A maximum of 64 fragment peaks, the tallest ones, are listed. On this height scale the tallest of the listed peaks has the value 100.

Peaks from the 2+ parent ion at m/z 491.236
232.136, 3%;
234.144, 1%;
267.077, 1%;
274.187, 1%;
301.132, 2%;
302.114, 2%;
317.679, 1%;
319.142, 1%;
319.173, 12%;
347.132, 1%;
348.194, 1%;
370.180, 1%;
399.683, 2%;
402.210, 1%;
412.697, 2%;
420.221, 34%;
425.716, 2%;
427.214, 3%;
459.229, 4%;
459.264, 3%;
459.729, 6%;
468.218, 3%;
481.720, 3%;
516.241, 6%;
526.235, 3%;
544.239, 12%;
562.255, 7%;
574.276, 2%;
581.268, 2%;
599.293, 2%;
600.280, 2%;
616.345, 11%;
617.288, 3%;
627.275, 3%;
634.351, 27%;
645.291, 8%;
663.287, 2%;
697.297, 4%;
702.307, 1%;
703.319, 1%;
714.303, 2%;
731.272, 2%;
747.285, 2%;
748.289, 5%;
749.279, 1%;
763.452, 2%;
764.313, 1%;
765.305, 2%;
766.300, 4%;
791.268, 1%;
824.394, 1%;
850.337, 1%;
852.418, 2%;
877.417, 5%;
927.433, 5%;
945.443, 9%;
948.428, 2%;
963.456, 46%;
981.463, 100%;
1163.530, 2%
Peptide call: EMSK[+86.0368]TSGR (90%)
Modifications: hydroxyisobutyrylation on K4; Molecular formula: C38H68N12O16S; Theoretical neutral mass: 980.4597 Da; Intensity explained: 57%; Cleavages seen: 5 of 7; Taxon: Mus musculus; Measured neutral mass: 980.457 Da; Order not shown by the fragments: M2-S3, G7-R8
Fragment annotation:
* 981.46 = prec
* 420.22 = y(4)
* 634.35 = y(5)
* 319.17 = y(3)
* 544.24 = b(4)-H2O
* 616.35 = y(5)-H2O
* 645.29 = b(5)-H2O
* 562.26 = b(4)
* 232.14 = y(2)
* 852.42 = y(7)
* 317.68 = y(5)++
* 402.21 = y(4)-H2O

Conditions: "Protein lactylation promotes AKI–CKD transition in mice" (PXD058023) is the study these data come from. Sample organism: Mus musculus. Conditions of this sample: material: kidney. Enzyme: trypsin. The instrument was timsTOF Pro. Multiply charged fragments may be listed at their singly charged m/z, since the data were charge-deconvoluted.